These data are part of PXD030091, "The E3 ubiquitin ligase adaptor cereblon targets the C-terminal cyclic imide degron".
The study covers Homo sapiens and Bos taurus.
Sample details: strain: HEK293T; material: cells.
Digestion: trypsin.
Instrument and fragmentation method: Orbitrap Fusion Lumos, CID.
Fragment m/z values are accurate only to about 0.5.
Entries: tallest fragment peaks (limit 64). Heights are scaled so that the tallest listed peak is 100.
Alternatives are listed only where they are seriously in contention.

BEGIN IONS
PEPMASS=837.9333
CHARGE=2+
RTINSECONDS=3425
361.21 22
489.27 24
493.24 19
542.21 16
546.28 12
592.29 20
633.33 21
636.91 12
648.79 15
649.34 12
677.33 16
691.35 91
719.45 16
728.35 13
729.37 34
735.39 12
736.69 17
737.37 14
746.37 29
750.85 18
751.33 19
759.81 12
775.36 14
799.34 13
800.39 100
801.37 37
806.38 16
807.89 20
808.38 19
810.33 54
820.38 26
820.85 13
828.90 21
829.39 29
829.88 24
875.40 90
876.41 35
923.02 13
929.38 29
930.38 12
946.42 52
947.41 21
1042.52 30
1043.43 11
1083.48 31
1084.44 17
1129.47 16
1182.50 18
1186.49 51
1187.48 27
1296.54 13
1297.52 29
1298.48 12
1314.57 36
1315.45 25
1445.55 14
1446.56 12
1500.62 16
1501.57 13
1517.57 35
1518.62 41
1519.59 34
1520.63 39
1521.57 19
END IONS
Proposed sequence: (tmt)-MQGSLEAHVNGFR
Certainty: confident, 99%
Elemental formula: C69[13C]4H116N21[15N]O21S
Share of listed intensity explained: 59%
Order not fixed by the main ion series: none
What each peak is:
800.39 y(7)
875.40 b(6)
946.42 b(7)
1186.49 y(11)
801.37 y(7) isotope
1314.57 y(12)
876.41 b(6) isotope
729.37 y(6)
1083.48 b(8)
1042.52 y(9)
746.37 b(5)
929.38 y(8)
1187.48 y(11) isotope
1315.45 y(12) isotope
489.27 b(2)
361.21 b(1)
828.90 parent-H2O^2+
633.33 b(4)
947.41 b(7) isotope
592.29 y(5)
493.24 y(4)
750.85 b(12)^2+
1182.50 b(9)
1084.44 b(8) isotope
1129.47 y(10)
1500.62 b(12)
677.33 b(11)^2+
542.21 b(8)^2+
648.79 b(10)^2+ or y(12)-H2O^2+
728.35 b(5)-H2O
1296.54 b(10)
1501.57 b(12) isotope
546.28 b(3)
930.38 y(8) isotope
1043.43 y(9) isotope